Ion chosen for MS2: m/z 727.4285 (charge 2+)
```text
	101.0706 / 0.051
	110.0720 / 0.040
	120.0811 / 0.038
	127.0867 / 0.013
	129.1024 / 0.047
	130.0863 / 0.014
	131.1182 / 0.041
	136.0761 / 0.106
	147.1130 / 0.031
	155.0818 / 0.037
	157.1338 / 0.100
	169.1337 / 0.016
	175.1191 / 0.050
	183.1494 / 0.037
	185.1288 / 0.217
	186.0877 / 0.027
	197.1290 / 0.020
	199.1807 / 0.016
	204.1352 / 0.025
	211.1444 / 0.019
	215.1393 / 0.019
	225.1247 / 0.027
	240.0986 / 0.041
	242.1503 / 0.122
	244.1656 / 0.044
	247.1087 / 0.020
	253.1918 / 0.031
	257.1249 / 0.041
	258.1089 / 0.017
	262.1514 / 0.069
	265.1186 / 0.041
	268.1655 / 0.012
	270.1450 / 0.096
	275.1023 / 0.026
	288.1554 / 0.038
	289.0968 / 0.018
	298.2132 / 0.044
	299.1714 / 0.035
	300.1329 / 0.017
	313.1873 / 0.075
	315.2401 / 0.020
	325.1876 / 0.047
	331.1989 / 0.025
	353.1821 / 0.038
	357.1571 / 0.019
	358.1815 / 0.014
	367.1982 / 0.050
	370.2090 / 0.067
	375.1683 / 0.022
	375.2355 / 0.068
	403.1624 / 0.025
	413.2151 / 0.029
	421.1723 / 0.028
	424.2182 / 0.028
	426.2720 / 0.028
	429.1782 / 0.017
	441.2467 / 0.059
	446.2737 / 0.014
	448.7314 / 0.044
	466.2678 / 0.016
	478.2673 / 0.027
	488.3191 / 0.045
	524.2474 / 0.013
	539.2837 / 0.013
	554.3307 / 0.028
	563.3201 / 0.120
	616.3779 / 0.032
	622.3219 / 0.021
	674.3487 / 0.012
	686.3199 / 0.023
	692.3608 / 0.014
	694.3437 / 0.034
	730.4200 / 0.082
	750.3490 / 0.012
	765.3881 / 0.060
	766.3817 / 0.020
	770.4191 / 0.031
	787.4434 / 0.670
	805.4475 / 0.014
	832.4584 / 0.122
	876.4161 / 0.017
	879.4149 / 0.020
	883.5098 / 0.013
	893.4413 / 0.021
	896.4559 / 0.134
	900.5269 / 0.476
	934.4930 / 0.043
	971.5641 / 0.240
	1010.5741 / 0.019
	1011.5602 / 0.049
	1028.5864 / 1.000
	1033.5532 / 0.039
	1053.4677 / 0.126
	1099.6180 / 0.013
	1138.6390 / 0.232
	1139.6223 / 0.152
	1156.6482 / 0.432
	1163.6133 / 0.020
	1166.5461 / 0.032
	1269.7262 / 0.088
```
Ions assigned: 175.12 = y1 +R, 262.15 = y2 +S, 375.24 = y3 +I, 488.32 = y4 +I, 616.38 = y5 +Q, 730.42 = y6 +N, 787.44 = y7 +G, 900.53 = y8 +I, 971.56 = y9 +A, 1028.59 = y10 +G, 1156.65 = y11 +Q, 1269.73 = y12 +I, 185.13 = b2 +IA, 298.21 = b3 +I, 426.27 = b4 +Q, 554.33 = b6 +GA, 770.42 = y7-NH3, 1010.57 = y10-H2O, 1011.56 = y10-NH3, 1138.64 = y11-H2O, 1139.62 = y11-NH3, 466.27 = b5-NH3, 157.13 = a2, 186.09 = internal-QG, 242.15 = internal-IQ, 257.12 = internal-QGA, 299.17 = internal-IQG, 300.13 = internal-GNQ, 313.19 = internal-AIQ, 370.21 = internal-AIQG, 413.22 = internal-IGNQ, 101.07 = immonium Q
Likeliest peptide: IAIQGAIGNQIISR [secure, 99%]
Chemical formula: C63H112N20O19; Precursor error: +0.8 ppm; Intensity explained: 66%; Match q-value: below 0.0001

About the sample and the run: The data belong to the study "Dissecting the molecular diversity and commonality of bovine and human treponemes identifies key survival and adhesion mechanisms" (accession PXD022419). The sample: organism: Treponema phagedenis; material: cell pellet. Digestion: trypsin. Instrument for these spectra: Q Exactive.